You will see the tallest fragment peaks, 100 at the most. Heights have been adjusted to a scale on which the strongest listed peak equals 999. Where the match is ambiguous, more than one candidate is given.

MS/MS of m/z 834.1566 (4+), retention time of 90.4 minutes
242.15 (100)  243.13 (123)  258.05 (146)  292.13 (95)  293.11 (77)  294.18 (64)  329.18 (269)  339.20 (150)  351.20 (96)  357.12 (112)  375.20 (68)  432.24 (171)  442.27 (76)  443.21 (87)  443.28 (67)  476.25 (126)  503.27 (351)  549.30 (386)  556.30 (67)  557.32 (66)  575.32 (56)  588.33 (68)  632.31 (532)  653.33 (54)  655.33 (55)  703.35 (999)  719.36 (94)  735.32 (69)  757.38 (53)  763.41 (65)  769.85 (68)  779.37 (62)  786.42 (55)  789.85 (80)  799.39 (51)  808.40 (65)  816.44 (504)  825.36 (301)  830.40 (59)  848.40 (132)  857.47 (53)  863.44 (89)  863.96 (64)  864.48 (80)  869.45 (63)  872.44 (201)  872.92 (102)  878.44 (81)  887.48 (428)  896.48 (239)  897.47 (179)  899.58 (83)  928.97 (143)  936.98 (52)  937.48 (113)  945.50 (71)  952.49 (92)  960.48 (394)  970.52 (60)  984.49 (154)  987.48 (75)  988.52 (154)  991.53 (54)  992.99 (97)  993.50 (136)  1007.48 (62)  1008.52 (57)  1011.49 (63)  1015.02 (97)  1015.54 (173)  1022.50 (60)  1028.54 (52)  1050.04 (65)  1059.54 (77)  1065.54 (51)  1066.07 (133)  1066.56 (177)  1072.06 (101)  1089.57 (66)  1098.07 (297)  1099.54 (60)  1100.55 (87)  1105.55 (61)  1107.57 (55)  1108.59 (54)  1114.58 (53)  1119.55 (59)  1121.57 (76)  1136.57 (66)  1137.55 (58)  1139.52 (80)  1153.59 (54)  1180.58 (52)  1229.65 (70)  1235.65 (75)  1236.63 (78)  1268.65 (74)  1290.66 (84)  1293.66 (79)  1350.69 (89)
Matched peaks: 863.44 (y(7)), 960.48 (y(8)), 1059.54 (y(9)), 1293.66 (y(11)), 1350.69 (y(12)), 757.38 (y(13)++), 928.97 (y(16)++), 992.99 (y(17)++), 1098.07 (y(19)++), 872.44 (y(22)+++), 243.13 (b(2)), 443.21 (b(4)), 556.30 (b(5)), 719.36 (b(6)), 848.40 (b(7)), 1139.52 (b(9)), 896.48 (y(8)-CH4SO), 799.39 (y(14)-NH3++), 984.49 (y(17)-NH3++), 1089.57 (y(19)-NH3++), 1153.59 (y(20)-NH3++), 830.40 (b(7)-H2O), 339.20 (internal QPL), 993.50 (y(17)++ isotope)
Assignment: LEEALYEYQPLQIETYGPHVPELEM(+15.99)LGR
Estimated confidence: 90%
Modified residues: oxidation on M25
Monoisotopic mass: 3332.6275 Da
Error: -9.1 ppm
Matched intensity: 25%
Bonds covered: 14 of 27
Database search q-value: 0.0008
Protein: CDK-activating kinase assembly factor MAT1 (MNAT1, P51948)
Position in protein: 241-268
Precursor neutral mass: 3332.597 Da
Stretches of unproven order: L1-E2, E3-A4, Y8-Q9, P10-L11, I13-T15, P18-H19, E22-R28

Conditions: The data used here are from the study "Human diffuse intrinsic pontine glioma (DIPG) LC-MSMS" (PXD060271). Sample: Homo sapiens. Conditions of this sample: material: cells; extract: anti-Flag immunoprecipitation. The proteins were cleaved with trypsin. Fragment spectra were generated by HCD and measured on Q Exactive HF.